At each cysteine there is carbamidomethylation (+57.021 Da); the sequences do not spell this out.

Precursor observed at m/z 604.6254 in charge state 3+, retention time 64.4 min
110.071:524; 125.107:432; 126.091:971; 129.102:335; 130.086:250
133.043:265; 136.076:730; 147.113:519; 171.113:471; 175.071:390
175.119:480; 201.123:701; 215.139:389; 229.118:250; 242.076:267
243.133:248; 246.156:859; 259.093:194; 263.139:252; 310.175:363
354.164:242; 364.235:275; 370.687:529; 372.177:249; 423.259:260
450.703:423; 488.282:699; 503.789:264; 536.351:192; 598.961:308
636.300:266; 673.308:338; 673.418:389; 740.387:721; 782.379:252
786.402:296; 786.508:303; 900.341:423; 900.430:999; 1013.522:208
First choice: (ac)-KQELEEICHDLEAR (confidence 0.99)
Explained intensity: 29%
Bond coverage: 6 of 13
Protein: Myosin-9 (MYH9, P35579)
Neutral mass: 1810.854 Da
Residues the ladder does not order: Q2-I7, H9-D10, L11-E12
What each peak is: 110.07 Imm-H, 133.04 Imm-C(cam), 171.11 b1, 175.12 y1, 246.16 y2, 354.16 int. ELE-H2O, 370.69 y6²⁺, 372.18 int. ELE, 450.70 y7²⁺, 488.28 y4

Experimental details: Organism: Homo sapiens. Experimental condition: clinical group: histologically normal; time: adult; material: adrenal gland; extract: SDS-PAGE gel protein fractionation; method: gel fractionation, LTQ Orbitrap Elite; fraction: 04. Enzyme: trypsin. Which fragmentation method? HCD.